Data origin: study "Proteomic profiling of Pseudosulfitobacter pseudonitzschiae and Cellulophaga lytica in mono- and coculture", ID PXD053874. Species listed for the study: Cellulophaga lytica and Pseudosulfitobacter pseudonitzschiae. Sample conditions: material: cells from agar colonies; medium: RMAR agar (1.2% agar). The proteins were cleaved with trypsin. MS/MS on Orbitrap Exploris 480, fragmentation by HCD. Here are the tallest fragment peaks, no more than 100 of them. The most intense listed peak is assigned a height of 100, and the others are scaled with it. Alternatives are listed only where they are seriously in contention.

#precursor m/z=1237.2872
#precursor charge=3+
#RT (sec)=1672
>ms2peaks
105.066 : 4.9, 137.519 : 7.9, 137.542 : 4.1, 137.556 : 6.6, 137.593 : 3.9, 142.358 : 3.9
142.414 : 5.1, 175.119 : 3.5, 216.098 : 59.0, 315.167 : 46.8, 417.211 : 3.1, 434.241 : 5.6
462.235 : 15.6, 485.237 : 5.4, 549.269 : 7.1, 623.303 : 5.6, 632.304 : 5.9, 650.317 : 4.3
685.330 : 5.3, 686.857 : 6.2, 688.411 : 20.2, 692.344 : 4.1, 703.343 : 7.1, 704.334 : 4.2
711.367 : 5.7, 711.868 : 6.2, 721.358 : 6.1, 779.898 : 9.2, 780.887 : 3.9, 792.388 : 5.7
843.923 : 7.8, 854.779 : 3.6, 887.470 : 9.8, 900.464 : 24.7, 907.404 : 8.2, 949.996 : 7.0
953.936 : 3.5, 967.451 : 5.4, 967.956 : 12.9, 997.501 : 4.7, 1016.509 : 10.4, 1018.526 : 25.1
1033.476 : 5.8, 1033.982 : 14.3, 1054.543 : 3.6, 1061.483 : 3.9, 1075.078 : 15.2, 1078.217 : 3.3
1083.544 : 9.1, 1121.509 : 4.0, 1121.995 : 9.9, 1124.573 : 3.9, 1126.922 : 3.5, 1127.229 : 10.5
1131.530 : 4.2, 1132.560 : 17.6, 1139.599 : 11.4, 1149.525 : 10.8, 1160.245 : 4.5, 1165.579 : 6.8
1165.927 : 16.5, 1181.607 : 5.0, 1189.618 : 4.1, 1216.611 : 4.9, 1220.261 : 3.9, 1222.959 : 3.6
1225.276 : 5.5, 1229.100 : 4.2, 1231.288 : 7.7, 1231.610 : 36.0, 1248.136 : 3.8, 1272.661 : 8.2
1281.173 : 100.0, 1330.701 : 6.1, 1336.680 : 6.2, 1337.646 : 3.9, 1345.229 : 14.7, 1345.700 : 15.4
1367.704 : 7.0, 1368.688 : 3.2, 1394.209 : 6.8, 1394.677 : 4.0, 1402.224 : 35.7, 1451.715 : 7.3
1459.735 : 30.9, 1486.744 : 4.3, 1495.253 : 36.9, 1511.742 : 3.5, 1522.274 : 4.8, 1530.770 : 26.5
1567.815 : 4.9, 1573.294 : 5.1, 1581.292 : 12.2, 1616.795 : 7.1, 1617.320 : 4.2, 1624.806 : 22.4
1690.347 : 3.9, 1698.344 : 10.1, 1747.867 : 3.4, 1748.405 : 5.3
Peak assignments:
- 175.119: y1+
- 216.098: b2+
- 315.167: b3+
- 434.241: a4+
- 462.235: b4+
- 549.269: b5+
- 632.304: b6-H2O+
- 650.317: b6+
- 686.857: y12++
- 688.411: y6+
- 703.343: b7-H2O+
- 704.334: b7-NH3+
- 721.358: b7+
- 779.898: y14++
- 792.388: b8+
- 843.923: y15++
- 900.464: y16++
- 907.404: b9+
- 949.996: y17++
- 1018.526: y18++
- 1075.078: y19++
- 1132.560: y31+++
- 1139.599: y20++
- 1149.525: b11+
- 1216.611: y11+
- 1231.288: p-H2O+++
- 1231.610: p-NH3+++
- 1272.661: y23-NH3++
- 1281.173: y23++
- 1336.680: y24-NH3++
- 1402.224: y25++
- 1459.735: y26++
- 1486.744: y27-NH3++
- 1495.253: y27++
- 1511.742: b28++
- 1522.274: y28-NH3++
- 1530.770: y28++
- 1581.292: y29++
- 1624.806: y30++
- 1698.344: y31++
- 1747.867: y32++
Peptide call: SQVFSTAADNQPSVEIHVLQGERPMANDNKTIGR
ID confidence: near certain
Monoisotopic mass: 3708.8278 Da
Error: +3.2 ppm
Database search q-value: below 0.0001
Protein: Chaperone protein DnaK (dnaK, F0RAD4)
Position in protein: 417-450